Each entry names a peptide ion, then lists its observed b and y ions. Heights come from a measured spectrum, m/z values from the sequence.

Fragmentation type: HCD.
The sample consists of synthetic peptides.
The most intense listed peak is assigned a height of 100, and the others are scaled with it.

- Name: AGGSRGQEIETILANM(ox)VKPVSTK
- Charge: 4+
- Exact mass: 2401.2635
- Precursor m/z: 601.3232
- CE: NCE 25
#Product m/z | relative abundance | label
602.342 | 100 | y11(2+)
709.408 | 62 | y13(2+)
773.929 | 53 | y14(2+)
545.800 | 35 | y10(2+)
743.343 | 34 | b8
658.884 | 29 | y12(2+)
372.175 | 21 | b8(2+)
493.239 | 17 | b10(2+)
428.717 | 16 | b9(2+)
543.762 | 16 | b11(2+)
777.749 | 12 | y22(3+)
758.742 | 11 | y21(3+)
856.427 | 10 | b9
510.281 | 10 | y9(2+)
985.470 | 7 | b10
429.220 | 6 | b5
830.471 | 6 | y15(2+)
531.314 | 5 | y5
614.300 | 5 | b7
129.066 | 4 | b2
1086.517 | 3 | b11
600.304 | 3 | b12(2+)
752.727 | 3 | b22(3+)
439.592 | 3 | y12(3+)
473.274 | 2 | y13(3+)
335.193 | 2 | y3
656.846 | 2 | b13(2+)
147.113 | 2 | y1
186.087 | 1 | b3
692.365 | 1 | b14(2+)
248.160 | 1 | y2
330.208 | 1 | y6(2+)

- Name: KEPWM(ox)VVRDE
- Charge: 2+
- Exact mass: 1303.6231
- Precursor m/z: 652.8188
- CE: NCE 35
#Product m/z | relative abundance | label
524.250 | 100 | y8(2+)
1047.493 | 59 | y8
764.361 | 51 | y6
617.325 | 41 | y5
886.449 | 35 | b7
950.440 | 32 | y7
148.060 | 28 | y1
518.257 | 28 | y4
419.188 | 23 | y3
258.145 | 21 | b2
1176.535 | 10 | y9
475.724 | 10 | y7(2+)
443.728 | 7 | b7(2+)
263.087 | 3 | y2
355.198 | 2 | b3

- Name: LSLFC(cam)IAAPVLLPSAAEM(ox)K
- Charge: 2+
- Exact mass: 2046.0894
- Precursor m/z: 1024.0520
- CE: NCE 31
#Product m/z | relative abundance | label
749.350 | 100 | y7
1171.639 | 97 | y11
1313.713 | 28 | y13
1242.676 | 27 | y12
862.434 | 23 | y8
975.518 | 13 | y9
1426.797 | 9 | y14
621.307 | 8 | b5
294.148 | 8 | y2
565.265 | 7 | y5
201.123 | 7 | b2
314.207 | 7 | b3
876.465 | 7 | b8
494.228 | 6 | y4
461.276 | 6 | b4
423.191 | 4 | y3
734.391 | 3 | b6

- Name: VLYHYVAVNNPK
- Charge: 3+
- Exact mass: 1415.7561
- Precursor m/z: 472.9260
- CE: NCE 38
#Product m/z | relative abundance | label
244.166 | 100 | y2
904.489 | 66 | y8
642.357 | 56 | y6
741.425 | 51 | y7
472.251 | 51 | y4
147.113 | 31 | y1
358.208 | 31 | y3
571.320 | 28 | y5
521.277 | 20 | y9(2+)
513.282 | 16 | b4
676.345 | 15 | b5
213.160 | 11 | b2
473.263 | 8 | b8(2+)
775.414 | 5 | b6
1041.548 | 4 | y9

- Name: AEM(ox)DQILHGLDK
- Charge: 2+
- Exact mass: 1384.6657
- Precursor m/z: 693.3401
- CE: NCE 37
#Product m/z | relative abundance | label
432.245 | 100 | y4
569.304 | 96 | y5
682.388 | 65 | y6
201.087 | 57 | b2
262.140 | 51 | y2
147.113 | 31 | y1
795.472 | 30 | y7
1038.558 | 22 | y9
375.224 | 13 | y3
463.149 | 12 | b4
348.122 | 12 | b3
923.531 | 10 | y8
591.208 | 10 | b5
593.300 | 6 | y10(2+)
704.292 | 5 | b6
1185.593 | 5 | y10
519.783 | 3 | y9(2+)
462.269 | 2 | y8(2+)
954.435 | 2 | b8
1011.456 | 2 | b9
506.232 | 1 | b9(2+)
817.376 | 1 | b7
657.822 | 1 | y11(2+)
1124.541 | 1 | b10

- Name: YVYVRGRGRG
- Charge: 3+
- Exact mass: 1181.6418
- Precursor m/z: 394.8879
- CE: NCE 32
#Product m/z | relative abundance | label
460.762 | 100 | y8(2+)
502.284 | 72 | y5
510.297 | 69 | y9(2+)
263.139 | 20 | b2
379.231 | 11 | y7(2+)
289.162 | 7 | y3
251.646 | 6 | y5(2+)
329.696 | 4 | y6(2+)
232.140 | 3 | y2
681.372 | 2 | b5
341.190 | 2 | b5(2+)
525.271 | 1 | b4